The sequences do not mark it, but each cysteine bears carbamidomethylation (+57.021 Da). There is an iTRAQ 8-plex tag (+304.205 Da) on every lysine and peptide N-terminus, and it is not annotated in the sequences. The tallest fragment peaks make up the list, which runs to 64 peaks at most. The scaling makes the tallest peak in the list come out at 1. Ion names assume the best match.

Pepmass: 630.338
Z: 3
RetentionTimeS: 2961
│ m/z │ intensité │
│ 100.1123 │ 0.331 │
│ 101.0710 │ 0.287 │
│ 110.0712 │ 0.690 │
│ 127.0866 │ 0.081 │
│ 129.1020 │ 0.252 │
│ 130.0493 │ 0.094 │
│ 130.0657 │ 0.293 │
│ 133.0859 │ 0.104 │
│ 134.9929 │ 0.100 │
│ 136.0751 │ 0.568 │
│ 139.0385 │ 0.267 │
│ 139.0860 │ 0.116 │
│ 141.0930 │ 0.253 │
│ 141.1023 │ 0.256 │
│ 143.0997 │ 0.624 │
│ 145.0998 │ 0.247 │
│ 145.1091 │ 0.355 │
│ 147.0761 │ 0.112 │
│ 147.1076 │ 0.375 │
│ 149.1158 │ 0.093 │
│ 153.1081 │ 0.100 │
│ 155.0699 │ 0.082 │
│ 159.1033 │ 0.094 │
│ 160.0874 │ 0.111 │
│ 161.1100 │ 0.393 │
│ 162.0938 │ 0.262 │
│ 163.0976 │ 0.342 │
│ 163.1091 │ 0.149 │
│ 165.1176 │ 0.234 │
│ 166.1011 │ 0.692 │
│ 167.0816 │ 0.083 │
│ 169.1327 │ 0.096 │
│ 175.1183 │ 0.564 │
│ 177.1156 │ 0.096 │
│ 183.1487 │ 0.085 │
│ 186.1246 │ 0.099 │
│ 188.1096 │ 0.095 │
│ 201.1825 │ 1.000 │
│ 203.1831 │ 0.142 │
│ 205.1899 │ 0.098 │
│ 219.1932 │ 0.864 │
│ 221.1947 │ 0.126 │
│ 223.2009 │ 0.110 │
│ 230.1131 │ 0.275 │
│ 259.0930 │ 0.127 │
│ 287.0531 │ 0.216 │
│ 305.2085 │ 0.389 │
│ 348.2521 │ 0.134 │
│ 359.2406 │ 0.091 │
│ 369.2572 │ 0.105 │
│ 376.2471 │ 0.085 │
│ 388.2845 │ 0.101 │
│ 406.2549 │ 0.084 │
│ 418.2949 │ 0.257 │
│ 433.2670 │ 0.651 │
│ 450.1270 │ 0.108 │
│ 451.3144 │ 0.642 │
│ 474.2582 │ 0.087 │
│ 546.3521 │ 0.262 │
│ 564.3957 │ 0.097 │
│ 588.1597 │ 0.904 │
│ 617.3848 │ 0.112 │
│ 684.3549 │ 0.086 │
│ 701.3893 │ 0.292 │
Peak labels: y1 (175.1183) | y3 (359.2406) | y4 (474.2582) | y6 (701.3893) | b1 (433.2670) | b2 (546.3521) | b3 (617.3848) | y6-NH3 (684.3549) | imm. Q (101.0710) | whole tag (305.2085)
Best candidate: QIAGNDADVNLDALR (strong, 90%)
Elemental formula: C72[13C]7H133N24[15N]O28; Monoisotopic mass: 1887.9957 Da; Share of listed intensity explained: 17%; Bonds covered: 7 of 14; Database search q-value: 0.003; Precursor neutral mass: 1887.992 Da; Stretches of unproven order: G4-V9, N10-L11, A13-L14

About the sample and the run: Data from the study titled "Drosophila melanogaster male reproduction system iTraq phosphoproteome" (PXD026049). The biological material was derived from Drosophila melanogaster. Experimental condition: material: male reproductive system (testis, accessory gland, ejaculatory duct, ejaculatory bulb); extract: TiO2 phosphopeptide enrichment; mixed conditions: Wolbachia wMel-infected and uninfected males, 3 replicates each. Proteins were digested with trypsin. Mass spectrometer Q Exactive HF, fragmentation HCD.